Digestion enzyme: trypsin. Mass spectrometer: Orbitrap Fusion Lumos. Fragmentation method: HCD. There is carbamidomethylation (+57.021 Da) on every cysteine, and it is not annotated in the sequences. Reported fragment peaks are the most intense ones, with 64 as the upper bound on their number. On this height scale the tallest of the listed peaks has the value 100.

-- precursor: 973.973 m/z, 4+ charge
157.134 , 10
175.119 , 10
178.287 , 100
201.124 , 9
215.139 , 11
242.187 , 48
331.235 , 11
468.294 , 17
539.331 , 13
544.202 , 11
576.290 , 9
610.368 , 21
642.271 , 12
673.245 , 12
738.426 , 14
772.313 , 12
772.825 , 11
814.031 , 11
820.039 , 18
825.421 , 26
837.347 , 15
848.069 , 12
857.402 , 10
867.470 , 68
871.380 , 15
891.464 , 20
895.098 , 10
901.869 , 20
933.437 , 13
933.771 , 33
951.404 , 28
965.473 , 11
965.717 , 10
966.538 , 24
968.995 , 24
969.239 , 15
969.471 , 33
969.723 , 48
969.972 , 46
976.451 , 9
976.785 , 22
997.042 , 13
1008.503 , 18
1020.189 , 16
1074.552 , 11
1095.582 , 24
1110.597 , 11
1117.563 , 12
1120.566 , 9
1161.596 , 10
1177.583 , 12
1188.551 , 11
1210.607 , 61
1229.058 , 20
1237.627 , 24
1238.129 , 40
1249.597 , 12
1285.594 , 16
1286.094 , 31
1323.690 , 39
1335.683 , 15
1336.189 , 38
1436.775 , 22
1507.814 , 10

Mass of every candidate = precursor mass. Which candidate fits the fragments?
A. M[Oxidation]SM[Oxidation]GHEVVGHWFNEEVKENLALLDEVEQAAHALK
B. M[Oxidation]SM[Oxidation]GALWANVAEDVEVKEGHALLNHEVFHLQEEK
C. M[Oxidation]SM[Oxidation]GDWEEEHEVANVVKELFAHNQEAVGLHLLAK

Candidate A: M[Oxidation]SM[Oxidation]GHEVVGHWFNEEVKENLALLDEVEQAAHALK. For the b and y ions, the match counts are 25 for A, 1 for B and 2 for C.

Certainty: high, 90%
Not ruled out: MSMGHEVVGH[Oxidation]W[Oxidation]FNEEVKENLALLDEVEQAAHALK (very low, 10%)
Peak identities (first sequence):
867.470: y8
1210.607: y11
969.723: p-NH3++++
242.187: y2-H2O
969.972: p-NH3++++ M+1
1323.690: y12
933.771: b24+++ M+1
969.471: p-H2O++++
1286.094: b22++ M+1
951.404: b16++
966.538: y9
1095.582: y10
1436.775: y13
976.785: b25+++ M+1
610.368: y6
901.869: b15++
1229.058: b21++
468.294: y4
1285.594: b22++
837.347: b14++
738.426: y7
933.437: b24+++
539.331: y5
642.271: b11++
1249.597: b33+++
1110.597: y20++
331.235: y3
772.825: b13++
1507.814: y14
857.402: b22+++
895.098: b23+++
976.451: b25+++